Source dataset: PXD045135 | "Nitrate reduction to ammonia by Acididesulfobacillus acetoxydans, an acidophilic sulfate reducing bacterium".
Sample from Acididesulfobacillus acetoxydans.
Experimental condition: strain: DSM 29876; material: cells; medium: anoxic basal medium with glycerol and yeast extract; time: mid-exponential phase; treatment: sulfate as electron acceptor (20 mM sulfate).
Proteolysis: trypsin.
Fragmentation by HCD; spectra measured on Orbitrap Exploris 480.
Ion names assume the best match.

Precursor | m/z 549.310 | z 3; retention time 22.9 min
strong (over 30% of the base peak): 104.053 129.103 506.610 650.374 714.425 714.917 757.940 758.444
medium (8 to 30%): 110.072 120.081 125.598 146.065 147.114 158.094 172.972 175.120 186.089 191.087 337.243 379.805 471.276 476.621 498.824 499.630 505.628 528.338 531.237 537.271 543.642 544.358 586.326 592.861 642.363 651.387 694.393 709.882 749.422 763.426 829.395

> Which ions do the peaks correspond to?
147.114	y1
544.358	y5
528.338	y9²⁺
592.861	y10²⁺
650.374	y11²⁺
714.425	y12²⁺
476.621	y12³⁺
757.940	y13²⁺
505.628	y13³⁺
129.103	y1-H2O
749.422	y13-NH3²⁺
191.087	a2
104.053	imm(M)
758.444	y13²⁺ isotope

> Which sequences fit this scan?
{"MSKDEERLLAGLRK": 0.99}